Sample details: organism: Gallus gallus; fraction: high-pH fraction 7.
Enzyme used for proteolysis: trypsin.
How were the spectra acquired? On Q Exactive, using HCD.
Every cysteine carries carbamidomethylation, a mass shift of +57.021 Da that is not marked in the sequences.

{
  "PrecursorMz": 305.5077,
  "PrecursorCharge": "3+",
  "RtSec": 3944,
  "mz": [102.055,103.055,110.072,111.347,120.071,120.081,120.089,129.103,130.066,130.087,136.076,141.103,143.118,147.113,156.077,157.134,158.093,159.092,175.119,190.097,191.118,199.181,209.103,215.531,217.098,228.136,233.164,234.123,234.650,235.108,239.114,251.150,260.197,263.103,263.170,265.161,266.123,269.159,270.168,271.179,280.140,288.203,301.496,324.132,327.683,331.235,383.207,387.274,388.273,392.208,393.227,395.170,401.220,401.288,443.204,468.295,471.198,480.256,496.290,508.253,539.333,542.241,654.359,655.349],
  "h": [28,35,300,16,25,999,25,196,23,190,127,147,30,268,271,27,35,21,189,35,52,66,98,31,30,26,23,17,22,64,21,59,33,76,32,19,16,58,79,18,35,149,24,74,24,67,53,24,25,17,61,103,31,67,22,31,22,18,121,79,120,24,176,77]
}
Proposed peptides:
  IFDAHALK, probability 99%
PTMs: none
Chemical formula: C43H67N11O11
Precursor error: -1.0 ppm
Cleavages seen: 7 of 7
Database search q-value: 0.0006
Source protein: Annexin A5 (ANXA5, P17153)
Location: 90-97
Taxon: Gallus gallus
Stretches of unproven order: none
Fragment assignments:
110.072: immonium H
120.081: immonium F
129.103: y1-H2O+
130.087: y1-NH3+
147.113: y1+
209.103: int(AH)
233.164: a2+
234.650: y4++
235.108: int(FD-CO)
260.197: y2+
263.103: int(FD)
270.168: y5++
280.140: int(AHA)
324.132: int(DAH)
327.683: y6++
331.235: y3+
392.208: y7-H2O++
393.227: int(AHAL)
395.170: int(DAHA)
401.220: y7++
468.295: y4+
471.198: int(FDAH)
539.333: y5+
654.359: y6+